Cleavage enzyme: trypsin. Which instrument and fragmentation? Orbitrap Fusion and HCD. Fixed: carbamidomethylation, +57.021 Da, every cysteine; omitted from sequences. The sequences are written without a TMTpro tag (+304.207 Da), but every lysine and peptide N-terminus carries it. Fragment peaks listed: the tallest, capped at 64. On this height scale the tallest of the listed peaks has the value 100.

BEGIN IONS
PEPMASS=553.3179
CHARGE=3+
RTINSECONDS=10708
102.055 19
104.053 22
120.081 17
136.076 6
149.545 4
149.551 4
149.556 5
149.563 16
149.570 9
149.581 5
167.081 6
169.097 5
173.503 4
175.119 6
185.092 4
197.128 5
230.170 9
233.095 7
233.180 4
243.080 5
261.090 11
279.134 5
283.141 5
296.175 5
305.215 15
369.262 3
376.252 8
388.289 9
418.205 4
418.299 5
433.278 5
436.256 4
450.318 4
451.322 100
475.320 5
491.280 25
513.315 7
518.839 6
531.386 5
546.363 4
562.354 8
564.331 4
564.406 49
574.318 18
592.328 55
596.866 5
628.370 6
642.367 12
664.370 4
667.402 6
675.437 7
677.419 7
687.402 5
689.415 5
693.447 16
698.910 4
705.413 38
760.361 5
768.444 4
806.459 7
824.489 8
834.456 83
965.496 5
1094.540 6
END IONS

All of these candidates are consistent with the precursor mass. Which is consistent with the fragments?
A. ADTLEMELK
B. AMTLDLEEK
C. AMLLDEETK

Choose A, ADTLEMELK. Matched fragment ions of the b and y series: 11 for A, 2 for B and 2 for C.

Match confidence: 99%
Peak annotations: 102.055 is Imm-E, 104.053 is Imm-M, 233.095 is internal EM-CO, 243.080 is internal EM-H2O, 261.090 is internal EM, 305.215 is cleaved tag, 376.252 is b1, 451.322 is y1, 491.280 is b2, 564.331 is a3, 564.406 is y2, 574.318 is b3-H2O, 592.328 is b3, 675.437 is y3-H2O, 677.419 is a4, 687.402 is b4-H2O, 693.447 is y3, 705.413 is b4, 806.459 is a5, 824.489 is y4, 834.456 is b5, 965.496 is b6, 1094.540 is b7